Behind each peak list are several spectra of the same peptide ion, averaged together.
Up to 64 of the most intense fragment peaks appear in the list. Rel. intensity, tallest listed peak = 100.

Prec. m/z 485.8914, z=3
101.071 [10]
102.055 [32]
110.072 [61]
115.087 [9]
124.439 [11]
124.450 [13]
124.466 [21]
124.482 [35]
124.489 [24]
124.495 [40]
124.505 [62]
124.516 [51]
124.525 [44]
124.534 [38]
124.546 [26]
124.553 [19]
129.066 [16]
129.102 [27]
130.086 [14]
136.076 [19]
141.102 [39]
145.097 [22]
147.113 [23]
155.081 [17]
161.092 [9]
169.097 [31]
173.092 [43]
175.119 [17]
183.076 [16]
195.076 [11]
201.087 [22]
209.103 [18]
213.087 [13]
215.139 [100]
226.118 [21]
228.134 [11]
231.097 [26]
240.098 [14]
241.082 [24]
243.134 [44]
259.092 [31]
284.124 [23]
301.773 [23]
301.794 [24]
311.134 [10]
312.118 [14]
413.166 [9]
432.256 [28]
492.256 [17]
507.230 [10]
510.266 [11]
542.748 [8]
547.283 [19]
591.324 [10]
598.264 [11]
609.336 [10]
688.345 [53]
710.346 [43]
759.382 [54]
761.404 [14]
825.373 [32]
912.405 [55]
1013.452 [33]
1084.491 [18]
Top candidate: IEEATSDYDREK (confidence 99%)
Modified residues: none | Formula: C60H94N16O26 | Theoretical neutral mass: 1454.6525 Da | Backbone bonds with an ion: 9 of 11 | Species: Escherichia coli
Explained peaks:
101.071 [10] = n/a
102.055 [32] = imm. E
110.072 [61] = n/a
115.087 [9] = n/a
124.439 [11] = n/a
124.450 [13] = n/a
124.466 [21] = n/a
124.482 [35] = n/a
124.489 [24] = n/a
124.495 [40] = n/a
124.505 [62] = n/a
124.516 [51] = n/a
124.525 [44] = n/a
124.534 [38] = n/a
124.546 [26] = n/a
124.553 [19] = n/a
129.066 [16] = n/a
129.102 [27] = y1-H2O
130.086 [14] = y1-NH3
136.076 [19] = imm. Y
141.102 [39] = n/a
145.097 [22] = n/a
147.113 [23] = y1
155.081 [17] = n/a
161.092 [9] = n/a
169.097 [31] = n/a
173.092 [43] = n/a
175.119 [17] = n/a
183.076 [16] = n/a
195.076 [11] = n/a
201.087 [22] = n/a
209.103 [18] = n/a
213.087 [13] = n/a
215.139 [100] = a2
226.118 [21] = n/a
228.134 [11] = n/a
231.097 [26] = n/a
240.098 [14] = n/a
241.082 [24] = n/a
243.134 [44] = b2
259.092 [31] = n/a
284.124 [23] = n/a
301.773 [23] = n/a
301.794 [24] = n/a
311.134 [10] = n/a
312.118 [14] = n/a
413.166 [9] = n/a
432.256 [28] = y3
492.256 [17] = n/a
507.230 [10] = y8 2+
510.266 [11] = n/a
542.748 [8] = y9 2+
547.283 [19] = y4
591.324 [10] = n/a
598.264 [11] = y10-H2O 2+
609.336 [10] = n/a
688.345 [53] = n/a
710.346 [43] = y5
759.382 [54] = n/a
761.404 [14] = n/a
825.373 [32] = y6
912.405 [55] = y7
1013.452 [33] = y8
1084.491 [18] = y9

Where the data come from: organism=Escherichia coli. Fragmentation mode: HCD.